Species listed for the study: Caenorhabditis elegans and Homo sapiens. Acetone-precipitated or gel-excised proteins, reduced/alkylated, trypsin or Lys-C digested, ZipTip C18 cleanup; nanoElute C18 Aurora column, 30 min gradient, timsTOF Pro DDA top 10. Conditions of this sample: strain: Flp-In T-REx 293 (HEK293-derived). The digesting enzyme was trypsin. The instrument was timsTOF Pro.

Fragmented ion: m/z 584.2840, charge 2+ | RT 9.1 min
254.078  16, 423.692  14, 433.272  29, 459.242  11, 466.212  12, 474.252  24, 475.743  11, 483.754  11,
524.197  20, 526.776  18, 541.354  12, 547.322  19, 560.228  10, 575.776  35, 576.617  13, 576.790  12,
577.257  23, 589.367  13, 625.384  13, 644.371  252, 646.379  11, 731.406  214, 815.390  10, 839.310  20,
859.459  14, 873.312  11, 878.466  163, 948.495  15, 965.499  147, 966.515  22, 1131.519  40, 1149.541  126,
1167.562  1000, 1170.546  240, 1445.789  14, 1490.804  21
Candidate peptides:
#1 DSSFSPNTGKK (confidence 0.99)
Mods: none
Molecular formula: C49H78N14O19
Calculated monoisotopic mass: 1166.5568 Da
Mass error: -2.8 ppm
Matched intensity: 73%
Bonds covered: 7 of 10
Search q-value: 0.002
Neutral mass: 1166.553 Da
Termini: one end was not made by the enzyme
Labelled peaks:
mz,ion
433.27,y4
474.25,y9-18^2
524.20,b5
526.78,y10^2
547.32,y5
575.78,parent-17^2
644.37,y6
731.41,y7
878.47,y8
948.50,y9-17
965.50,y9
1167.56,parent